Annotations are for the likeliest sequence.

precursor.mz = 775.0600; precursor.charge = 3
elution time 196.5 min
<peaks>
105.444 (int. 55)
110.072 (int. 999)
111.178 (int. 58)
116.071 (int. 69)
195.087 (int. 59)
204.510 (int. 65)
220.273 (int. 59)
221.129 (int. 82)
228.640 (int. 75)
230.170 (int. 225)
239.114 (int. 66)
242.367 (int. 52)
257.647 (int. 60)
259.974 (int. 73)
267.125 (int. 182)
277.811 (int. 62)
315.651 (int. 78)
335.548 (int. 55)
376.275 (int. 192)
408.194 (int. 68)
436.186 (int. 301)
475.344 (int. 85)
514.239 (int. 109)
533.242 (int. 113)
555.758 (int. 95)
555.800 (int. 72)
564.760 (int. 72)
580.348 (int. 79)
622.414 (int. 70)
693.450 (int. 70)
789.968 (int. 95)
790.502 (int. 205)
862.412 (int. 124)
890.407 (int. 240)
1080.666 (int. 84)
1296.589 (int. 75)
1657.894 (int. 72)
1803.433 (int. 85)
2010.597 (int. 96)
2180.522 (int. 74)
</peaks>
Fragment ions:
376.28,y1 +K(+229.16)
475.34,y2 +V
622.41,y3 +F
693.45,y4 +A
790.50,y5 +P
436.19,b2 +(+229.16)-GC(+45.99)
533.24,b3 +P
890.41,b6 +PPY
514.24,b7++ +H
564.76,b8++ +T
555.76,b8-H2O++
408.19,a2
862.41,a6
239.11,internal HT
110.07,H immonium
230.17,whole tag
Likeliest peptide: (+229.16)-GC(+45.99)PPPYHTFEEPAFVK(+229.16), confident
Modified residues: a TMT 6/10/11-plex tag on the N-terminus, methylthio (MMTS) blocking on C2 and a TMT 6/10/11-plex tag on K16 | Molecular formula: C103[13C]8H161N21[15N]2O27S2 | Theoretical neutral mass: 2322.1583 Da | Bonds covered: 10 of 15 | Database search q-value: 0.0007 | Order taken from the database: G1-C2, P4-Y6, F9-E11

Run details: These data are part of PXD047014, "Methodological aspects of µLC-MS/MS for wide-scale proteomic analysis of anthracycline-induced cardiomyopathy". The sample under study is from Oryctolagus cuniculus. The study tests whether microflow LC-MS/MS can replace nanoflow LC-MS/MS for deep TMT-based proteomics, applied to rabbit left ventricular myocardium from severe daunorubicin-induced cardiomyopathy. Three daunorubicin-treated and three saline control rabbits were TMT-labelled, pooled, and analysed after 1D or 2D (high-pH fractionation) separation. Cleaved with trypsin. Precursors were fragmented using HCD; instrument: Q Exactive.